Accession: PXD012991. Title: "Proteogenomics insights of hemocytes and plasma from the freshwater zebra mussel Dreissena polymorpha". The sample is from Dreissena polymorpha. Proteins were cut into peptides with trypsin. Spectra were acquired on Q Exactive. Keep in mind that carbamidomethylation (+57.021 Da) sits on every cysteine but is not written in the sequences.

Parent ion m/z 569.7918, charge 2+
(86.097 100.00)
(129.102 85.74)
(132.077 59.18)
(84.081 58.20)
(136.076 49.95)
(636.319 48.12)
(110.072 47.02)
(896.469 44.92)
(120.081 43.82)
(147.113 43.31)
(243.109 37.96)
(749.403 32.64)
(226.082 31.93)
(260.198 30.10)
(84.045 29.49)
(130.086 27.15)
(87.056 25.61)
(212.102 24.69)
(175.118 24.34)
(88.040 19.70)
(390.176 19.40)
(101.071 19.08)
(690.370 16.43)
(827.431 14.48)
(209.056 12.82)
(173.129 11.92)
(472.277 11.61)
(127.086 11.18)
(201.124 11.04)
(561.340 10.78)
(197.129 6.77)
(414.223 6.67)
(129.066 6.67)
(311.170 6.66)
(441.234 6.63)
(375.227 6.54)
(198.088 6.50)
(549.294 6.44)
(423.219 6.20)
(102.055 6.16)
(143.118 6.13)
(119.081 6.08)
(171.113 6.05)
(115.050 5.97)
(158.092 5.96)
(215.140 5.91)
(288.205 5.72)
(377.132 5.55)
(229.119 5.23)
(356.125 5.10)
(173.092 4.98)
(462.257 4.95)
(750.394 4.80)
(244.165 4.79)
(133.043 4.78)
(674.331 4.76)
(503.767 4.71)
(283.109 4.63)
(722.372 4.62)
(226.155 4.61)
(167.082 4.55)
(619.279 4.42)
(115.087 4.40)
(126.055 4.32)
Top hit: NQFLSSSDLK
Certainty: 99%
Modifications: none; Explained intensity: 63%; Bonds covered: 8 of 9; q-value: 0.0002; Neutral mass: 1137.569 Da
Fragment matches:
- imm. Q-NH3, 84.045
- imm. K-NH3, 84.081
- imm. L/I, 86.097
- a1+, 87.056
- imm. D, 88.040
- imm. Q, 101.071
- imm. F, 120.081
- y1-H2O+, 129.102
- y1-NH3+, 130.086
- y1+, 147.113
- int LS-CO, 173.129
- int LS, 201.124
- b2-NH3+, 226.082
- int DL, 229.119
- b2+, 243.109
- y2+, 260.198
- y3+, 375.227
- int SSSD, 377.132
- b3+, 390.176
- y4+, 462.257
- y9-H2O++, 503.767
- y5+, 549.294
- y6+, 636.319
- y7+, 749.403
- y8+, 896.469